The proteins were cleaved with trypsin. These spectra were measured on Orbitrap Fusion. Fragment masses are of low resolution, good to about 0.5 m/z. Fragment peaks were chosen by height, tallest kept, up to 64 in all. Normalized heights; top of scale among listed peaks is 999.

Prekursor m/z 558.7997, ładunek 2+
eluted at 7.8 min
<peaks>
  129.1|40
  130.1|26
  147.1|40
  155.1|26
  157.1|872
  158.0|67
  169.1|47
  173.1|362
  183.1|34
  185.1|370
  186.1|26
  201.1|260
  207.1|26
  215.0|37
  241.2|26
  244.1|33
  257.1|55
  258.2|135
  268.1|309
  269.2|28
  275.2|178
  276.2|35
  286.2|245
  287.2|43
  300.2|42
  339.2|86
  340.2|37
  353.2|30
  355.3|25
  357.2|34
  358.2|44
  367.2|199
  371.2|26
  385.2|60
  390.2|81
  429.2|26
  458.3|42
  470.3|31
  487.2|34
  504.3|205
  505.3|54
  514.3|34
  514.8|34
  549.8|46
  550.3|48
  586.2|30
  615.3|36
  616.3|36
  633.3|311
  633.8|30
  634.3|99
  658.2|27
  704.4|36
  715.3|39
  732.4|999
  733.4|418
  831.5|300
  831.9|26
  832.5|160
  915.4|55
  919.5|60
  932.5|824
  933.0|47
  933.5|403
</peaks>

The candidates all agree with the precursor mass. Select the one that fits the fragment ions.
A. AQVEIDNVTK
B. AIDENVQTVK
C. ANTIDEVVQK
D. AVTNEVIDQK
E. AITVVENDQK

(E)
A count of matched b and y ions gives 1 for A, 6 for B, 5 for C, 4 for D and 11 for E.

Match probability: 99%
Fragment annotation: 129.1 -> y1-H2O, 147.1 -> y1, 157.1 -> a2, 185.1 -> b2, 257.1 -> y2-H2O, 258.2 -> a3 or y2-NH3, 268.1 -> b3-H2O, 275.2 -> y2, 286.2 -> b3, 367.2 -> b4-H2O, 385.2 -> b4, 390.2 -> y3, 487.2 -> y4-NH3, 504.3 -> y4, 505.3 -> y4 M+1, 615.3 -> y5-H2O, 616.3 -> y5-NH3, 633.3 -> y5, 715.3 -> y6-NH3, 732.4 -> y6, 733.4 -> y6 M+1, 831.5 -> y7, 915.4 -> y8-NH3, 932.5 -> y8